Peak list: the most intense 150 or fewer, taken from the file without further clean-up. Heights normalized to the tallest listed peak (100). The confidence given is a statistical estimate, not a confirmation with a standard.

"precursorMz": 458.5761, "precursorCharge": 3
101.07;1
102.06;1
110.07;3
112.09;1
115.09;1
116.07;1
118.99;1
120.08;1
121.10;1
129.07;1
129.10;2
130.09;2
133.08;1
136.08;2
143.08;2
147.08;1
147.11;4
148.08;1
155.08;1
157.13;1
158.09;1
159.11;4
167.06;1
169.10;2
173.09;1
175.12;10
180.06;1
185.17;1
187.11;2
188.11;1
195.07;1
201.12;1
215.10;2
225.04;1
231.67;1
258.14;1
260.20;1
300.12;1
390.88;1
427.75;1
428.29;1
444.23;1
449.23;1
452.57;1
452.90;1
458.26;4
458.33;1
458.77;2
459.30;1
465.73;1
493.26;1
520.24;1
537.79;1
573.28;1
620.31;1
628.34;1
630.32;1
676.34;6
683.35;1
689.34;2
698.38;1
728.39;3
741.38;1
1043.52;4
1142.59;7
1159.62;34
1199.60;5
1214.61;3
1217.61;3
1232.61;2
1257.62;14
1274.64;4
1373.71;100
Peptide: VDVIRDRETDR - fairly high, 90%
PTMs: none
Monoisotopic mass: 1372.7059 Da
Bonds covered: 5 of 10
Protein: Cold inducible RNA binding protein b isoform X1 (cirbpb, A0AC58IF24)
Protein positions: 34-44
Observed mass: 1372.706 Da
Residues the ladder does not order: V3-D6, E8-D10
Peak identities:
* 1373.71 = precursor
* 1159.62 = y9
* 1257.62 = y10-NH3
* 175.12 = y1
* 1142.59 = y9-NH3
* 676.34 = y5
* 1199.60 = b10
* 1274.64 = y10
* 1043.52 = y8-NH3
* 187.11 = a2
* 215.10 = b2
* 102.06 = imm(E)
* 112.09 = imm(R-NH3)
* 698.38 = b6
* 158.09 = y1-NH3
* 452.57 = precursor-H2O 3+
* 465.73 = y7-NH3 2+
* 452.90 = precursor-NH3 3+
* 188.11 = a2 isotope
* 427.75 = b7 2+

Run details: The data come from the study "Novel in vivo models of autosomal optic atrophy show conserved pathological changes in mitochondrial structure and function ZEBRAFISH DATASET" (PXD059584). The sample was sourced from Danio rerio. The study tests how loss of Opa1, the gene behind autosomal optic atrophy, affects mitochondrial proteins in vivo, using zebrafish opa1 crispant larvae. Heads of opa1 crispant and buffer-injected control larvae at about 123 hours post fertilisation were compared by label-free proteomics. 25 larval heads lysed in LYSE buffer with beads and sonication; iST kit (PreOmics) digestion; C18 nano-LC (Ultimate 3000 RSLCnano) on Q Exactive, HCD; MaxQuant label-free quantification. Conditions of this sample: material: larval heads. Protease: trypsin. The peptides were measured on Q Exactive. These are deconvoluted peaks, so an ion of higher charge, the precursor included, can appear at its 1+ m/z.